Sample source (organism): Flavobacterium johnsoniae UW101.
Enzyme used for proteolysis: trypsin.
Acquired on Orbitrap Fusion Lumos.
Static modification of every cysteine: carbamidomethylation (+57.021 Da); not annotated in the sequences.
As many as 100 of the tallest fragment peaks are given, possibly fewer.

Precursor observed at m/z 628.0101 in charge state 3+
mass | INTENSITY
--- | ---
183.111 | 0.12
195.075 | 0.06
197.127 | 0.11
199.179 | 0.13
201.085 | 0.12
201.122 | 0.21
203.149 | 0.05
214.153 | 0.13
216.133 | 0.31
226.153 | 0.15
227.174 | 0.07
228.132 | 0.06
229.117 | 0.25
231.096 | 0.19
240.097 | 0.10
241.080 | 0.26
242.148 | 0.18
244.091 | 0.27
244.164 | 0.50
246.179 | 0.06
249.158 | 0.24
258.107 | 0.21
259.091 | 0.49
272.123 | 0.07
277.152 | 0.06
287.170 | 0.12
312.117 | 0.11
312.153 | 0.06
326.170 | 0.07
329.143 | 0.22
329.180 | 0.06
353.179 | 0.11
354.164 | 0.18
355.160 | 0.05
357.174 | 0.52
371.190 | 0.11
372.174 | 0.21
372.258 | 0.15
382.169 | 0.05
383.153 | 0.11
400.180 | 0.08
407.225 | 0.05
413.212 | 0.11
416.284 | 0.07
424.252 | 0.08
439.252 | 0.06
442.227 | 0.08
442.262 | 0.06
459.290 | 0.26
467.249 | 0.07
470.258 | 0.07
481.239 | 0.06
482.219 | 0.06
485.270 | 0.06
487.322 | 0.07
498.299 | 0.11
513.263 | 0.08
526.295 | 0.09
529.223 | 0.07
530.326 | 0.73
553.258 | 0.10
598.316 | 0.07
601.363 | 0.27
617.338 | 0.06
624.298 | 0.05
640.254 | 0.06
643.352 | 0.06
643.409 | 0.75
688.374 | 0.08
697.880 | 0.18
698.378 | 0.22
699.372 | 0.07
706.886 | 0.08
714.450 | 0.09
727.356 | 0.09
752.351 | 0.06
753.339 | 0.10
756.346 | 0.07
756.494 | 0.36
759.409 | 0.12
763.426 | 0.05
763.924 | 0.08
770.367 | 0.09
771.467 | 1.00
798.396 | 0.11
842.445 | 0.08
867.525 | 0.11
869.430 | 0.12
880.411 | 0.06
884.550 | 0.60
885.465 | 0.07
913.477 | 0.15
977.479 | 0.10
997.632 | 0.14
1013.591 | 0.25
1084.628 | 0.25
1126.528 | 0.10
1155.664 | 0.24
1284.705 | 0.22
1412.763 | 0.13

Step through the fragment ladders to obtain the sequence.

The precursor at m/z 628.0101, charge 3+, has a neutral mass of 1881.008 Da.

y series | from C-terminus | start H2O + H+ (19.018):
y2 244.164: +225.146 = possibly K + P (order not shown)
y3 372.258: +128.094 = K
y4 459.290: +87.032 = S
y5 530.326: +71.036 = A
y6 643.409: +113.083 = L/I
y7 756.494: +113.085 = L/I
y8 884.550: +128.056 = Q
y9 1013.591: +129.041 = E
y10 1084.628: +71.037 = A
y11 1155.664: +71.036 = A
y12 1284.705: +129.041 = E
y13 1412.763: +128.058 = Q
Taking the last y ion from MH+ leaves 469.25 = a stretch of undetermined residues

b series (read from the N-terminus; start 1.007, a proton):
b2 229.117: +228.110 = possibly D + L/I, or E + V, or M + P (order not shown)
b3 357.174: +128.057 = Q
b4 470.258: +113.084 = L/I
b5 598.316: +128.058 = Q
b6 727.356: +129.040 = E
b7 798.396: +71.040 = A
b8 869.430: +71.034 = A
b10 1126.528: +257.098 = possibly A + W, or C(+57.02) + P, or E + Q (order not shown)

These steps get as far as [228.110 Da]QLQEAAEQLLASK[225.146 Da], leaving the gaps open. Leu and Ile weigh the same, so both are written L.

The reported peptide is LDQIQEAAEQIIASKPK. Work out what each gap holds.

228.110 Da is LD, whose residues add up to 228.111.
225.146 Da is PK, whose residues add up to 225.148.
Calculated mass 1881.021 Da; observed 1881.008 Da.

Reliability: confident
Assignments:
199.179  int II-CO
201.085  int EA
201.122  a2+
214.153  int QI-CO
216.133  int SK
226.153  y2-H2O+
227.174  int II
229.117  b2+
240.097  int QE-H2O
242.148  int QI
244.091  int DQ
244.164  y2+
258.107  int QE
272.123  int EAA
287.170  int ASK
329.143  int QEA
329.180  a3+
353.179  int IQE-H2O
357.174  b3+
371.190  int IQE
372.258  y3+
400.180  int QEAA
442.227  int IQEA
442.262  y4-NH3+
459.290  y4+
470.258  b4+
498.299  y9-H2O++
530.326  y5+
598.316  b5+
643.409  y6+
697.880  y13-H2O++
698.378  y13-NH3++
706.886  y13++
727.356  b6+
756.494  y7+
763.426  y14++
763.924  y14++ 13C
798.396  b7+
867.525  y8-NH3+
869.430  b8+
884.550  y8+
1013.591  y9+
1084.628  y10+
1126.528  b10+
1155.664  y11+
1284.705  y12+
1412.763  y13+